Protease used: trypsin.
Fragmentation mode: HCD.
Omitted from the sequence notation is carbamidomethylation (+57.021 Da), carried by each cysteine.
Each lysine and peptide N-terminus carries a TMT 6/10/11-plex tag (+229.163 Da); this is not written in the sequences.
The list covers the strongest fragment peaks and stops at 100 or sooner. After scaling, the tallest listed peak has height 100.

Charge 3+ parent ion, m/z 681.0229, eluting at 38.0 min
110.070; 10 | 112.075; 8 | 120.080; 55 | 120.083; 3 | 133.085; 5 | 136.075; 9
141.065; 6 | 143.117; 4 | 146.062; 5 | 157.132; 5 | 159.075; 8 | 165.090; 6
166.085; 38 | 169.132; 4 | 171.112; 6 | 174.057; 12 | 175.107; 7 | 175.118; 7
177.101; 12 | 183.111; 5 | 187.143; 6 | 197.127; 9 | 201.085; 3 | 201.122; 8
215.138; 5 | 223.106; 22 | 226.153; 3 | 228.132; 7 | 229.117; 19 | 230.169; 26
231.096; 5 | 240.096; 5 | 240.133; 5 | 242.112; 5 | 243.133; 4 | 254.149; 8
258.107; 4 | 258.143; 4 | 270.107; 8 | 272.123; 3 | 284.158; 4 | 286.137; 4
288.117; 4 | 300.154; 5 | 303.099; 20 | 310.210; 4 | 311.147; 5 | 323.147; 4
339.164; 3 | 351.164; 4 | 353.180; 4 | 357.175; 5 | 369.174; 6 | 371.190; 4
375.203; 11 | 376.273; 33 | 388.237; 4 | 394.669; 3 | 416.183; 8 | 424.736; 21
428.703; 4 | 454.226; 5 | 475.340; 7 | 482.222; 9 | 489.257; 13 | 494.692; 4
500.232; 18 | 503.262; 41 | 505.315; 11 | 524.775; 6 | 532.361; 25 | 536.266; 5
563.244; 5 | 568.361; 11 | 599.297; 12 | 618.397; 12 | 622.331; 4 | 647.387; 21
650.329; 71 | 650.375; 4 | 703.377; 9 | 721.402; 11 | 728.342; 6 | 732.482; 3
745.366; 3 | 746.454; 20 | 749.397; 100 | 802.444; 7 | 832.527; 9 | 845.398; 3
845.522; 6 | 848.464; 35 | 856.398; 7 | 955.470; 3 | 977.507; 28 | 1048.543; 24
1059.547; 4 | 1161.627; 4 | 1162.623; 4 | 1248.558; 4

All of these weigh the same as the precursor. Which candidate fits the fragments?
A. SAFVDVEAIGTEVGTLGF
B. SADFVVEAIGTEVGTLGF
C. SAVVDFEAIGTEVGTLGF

Option B.

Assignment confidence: almost certain
Assignments: y1 166.085 | y2 223.106 | b2 388.237 | b3 503.262 | b4 650.329 | b5 749.397 | b6 848.464 | b7 977.507 | b8 1048.543 | b9 1161.627 | a4 622.331 | a5 721.402 | VGT-H2O internal 240.133 | VGT internal 258.143 | GTE-H2O internal 270.107 | EVG internal 286.137 | GTE internal 288.117 | VEA internal 300.154 | EAIG internal 371.190 | immonium F 120.080 | tag ion 230.169 | b9 13C 1162.623